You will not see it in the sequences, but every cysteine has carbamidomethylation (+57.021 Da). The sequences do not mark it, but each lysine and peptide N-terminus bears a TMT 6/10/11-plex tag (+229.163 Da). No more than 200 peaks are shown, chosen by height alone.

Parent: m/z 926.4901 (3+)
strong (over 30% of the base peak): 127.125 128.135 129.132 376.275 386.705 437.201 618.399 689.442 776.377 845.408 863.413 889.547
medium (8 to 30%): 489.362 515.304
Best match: GEVTCSVTTAQPLDEASLAELK - high, 90%
PTMs: only the fixed ones
Monoisotopic mass: 2776.4570 Da
Mass error: -3.1 ppm
Intensity explained: 91%
Backbone bonds with an ion: 8 of 21
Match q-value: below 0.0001
From protein: ATP synthase peripheral stalk subunit OSCP, mitochondrial (atp5po, Q6DRD1)
Protein positions: 134-155
Precursor neutral mass: 2776.448 Da
Order taken from the database: G1-V3, T4-C5, V7-A16, S17-L18
Marked peaks:
- y1, 376.275
- y2, 489.362
- y3, 618.399
- y4, 689.442
- y6, 889.547
- b3, 515.304
- b5, 776.377
- b6, 863.413
- b6-H2O, 845.408
- tag reporter, 127.125
- tag reporter, 128.135
- tag reporter, 129.132

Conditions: The material is from Danio rerio. The sample: material: testis; time: 21 days exposure. Cleavage enzyme: trypsin. The spectra were recorded on Q Exactive.